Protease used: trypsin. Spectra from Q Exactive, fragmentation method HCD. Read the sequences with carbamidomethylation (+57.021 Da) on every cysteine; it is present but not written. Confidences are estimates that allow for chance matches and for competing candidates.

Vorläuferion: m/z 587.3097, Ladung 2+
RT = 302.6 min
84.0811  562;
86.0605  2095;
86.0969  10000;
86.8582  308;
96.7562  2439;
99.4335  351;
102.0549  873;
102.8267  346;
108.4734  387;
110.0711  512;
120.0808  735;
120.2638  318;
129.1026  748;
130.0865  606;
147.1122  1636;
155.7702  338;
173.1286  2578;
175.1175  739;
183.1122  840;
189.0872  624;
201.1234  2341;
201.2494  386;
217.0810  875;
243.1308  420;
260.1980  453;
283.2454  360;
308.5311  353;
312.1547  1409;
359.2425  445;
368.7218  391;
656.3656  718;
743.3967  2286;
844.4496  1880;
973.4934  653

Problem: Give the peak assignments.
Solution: 147.11: y1, 260.20: y2, 656.37: y6, 743.40: y7, 844.45: y8, 973.49: y9, 201.12: b2, 129.10: y1-H2O, 130.09: y1-NH3, 183.11: b2-H2O, 312.15: b3-H2O, 173.13: a2, 189.09: internal TS, 217.08: internal SE, 84.08: immonium K-NH3, 86.10: immonium L/I, 102.05: immonium E, 110.07: immonium H

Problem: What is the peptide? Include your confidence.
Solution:
* ISETSASTHIK (99%)

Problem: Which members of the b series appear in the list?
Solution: b2.

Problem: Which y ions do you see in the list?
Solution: y1, y2, y6, y7, y8 and y9.